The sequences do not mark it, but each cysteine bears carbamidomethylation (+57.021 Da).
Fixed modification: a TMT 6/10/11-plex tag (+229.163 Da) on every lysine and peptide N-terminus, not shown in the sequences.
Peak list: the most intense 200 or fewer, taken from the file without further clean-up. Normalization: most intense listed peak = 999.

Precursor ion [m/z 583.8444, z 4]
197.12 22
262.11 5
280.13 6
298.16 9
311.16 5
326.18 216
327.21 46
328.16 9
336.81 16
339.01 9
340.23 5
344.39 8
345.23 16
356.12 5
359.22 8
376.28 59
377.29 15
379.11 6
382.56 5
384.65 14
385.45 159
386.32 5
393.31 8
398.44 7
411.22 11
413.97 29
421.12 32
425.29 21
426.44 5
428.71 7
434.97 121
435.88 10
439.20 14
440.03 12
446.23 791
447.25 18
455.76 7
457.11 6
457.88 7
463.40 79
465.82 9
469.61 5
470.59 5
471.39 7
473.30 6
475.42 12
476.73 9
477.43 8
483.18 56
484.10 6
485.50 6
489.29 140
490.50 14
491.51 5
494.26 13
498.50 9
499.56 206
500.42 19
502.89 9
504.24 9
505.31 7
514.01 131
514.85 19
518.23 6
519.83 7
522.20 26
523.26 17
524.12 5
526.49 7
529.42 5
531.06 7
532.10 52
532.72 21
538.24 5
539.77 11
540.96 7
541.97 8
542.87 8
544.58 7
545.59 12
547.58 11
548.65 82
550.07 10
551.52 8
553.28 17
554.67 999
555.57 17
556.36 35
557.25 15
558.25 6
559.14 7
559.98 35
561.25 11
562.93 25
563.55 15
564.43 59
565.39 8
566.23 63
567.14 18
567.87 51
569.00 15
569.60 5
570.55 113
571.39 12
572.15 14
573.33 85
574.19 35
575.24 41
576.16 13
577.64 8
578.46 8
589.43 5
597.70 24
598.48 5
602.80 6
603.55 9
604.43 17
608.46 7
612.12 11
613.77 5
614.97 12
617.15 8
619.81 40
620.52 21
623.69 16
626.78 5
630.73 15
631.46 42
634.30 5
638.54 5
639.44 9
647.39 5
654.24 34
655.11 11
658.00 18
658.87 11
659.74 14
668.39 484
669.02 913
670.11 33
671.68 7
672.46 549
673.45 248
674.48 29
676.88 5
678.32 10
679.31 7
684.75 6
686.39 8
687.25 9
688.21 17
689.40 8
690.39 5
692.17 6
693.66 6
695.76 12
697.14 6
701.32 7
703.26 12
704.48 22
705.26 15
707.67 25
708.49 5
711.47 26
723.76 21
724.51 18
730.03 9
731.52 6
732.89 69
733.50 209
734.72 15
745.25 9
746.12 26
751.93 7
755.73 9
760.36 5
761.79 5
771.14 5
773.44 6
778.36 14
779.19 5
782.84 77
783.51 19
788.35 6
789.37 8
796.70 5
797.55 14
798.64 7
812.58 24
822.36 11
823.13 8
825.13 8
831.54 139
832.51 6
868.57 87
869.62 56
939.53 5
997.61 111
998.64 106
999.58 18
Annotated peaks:
mz,ion
376.28,y1 +K
514.01,y7^2+
570.55,y8^2+ +L
619.81,y9^2+ +V
668.39,y10^2+ +P
446.23,y10^3+
732.89,y11^2+ +E
489.29,y11^3+
554.67,y13^3+ +PV
573.33,b3 +LTE
672.46,b4 +V
385.45,b5^2+ +P
868.57,b6 +V
434.97,b6^2+
997.61,b7 +E
499.56,b7^2+
704.48,b11^2+
377.29,y1 13C
574.19,b3 13C
673.45,b4 13C
869.62,b6 13C
Proposed peptides:
1. LTEVPVEPVLTVHPESK | 0.99
Modifications: only the fixed ones | Elemental formula: C101[13C]8H180N22[15N]2O31 | Calculated mass: 2331.3455 Da | Precursor mass error: +1.3 ppm | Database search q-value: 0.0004 | Source protein: Pinin (PNN, Q9H307) | Species: Homo sapiens | Observed mass: 2331.348 Da | Order not shown by the fragments: L1-E3, V12-S16

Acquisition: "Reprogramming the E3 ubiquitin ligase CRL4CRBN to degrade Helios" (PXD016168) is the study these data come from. Organism(s): Homo sapiens. Digestion protease: trypsin. Mass spectrometer: Orbitrap Fusion Lumos. Fragmentation method: CID. Fragments were measured at unit resolution, so match them within 0.5 m/z.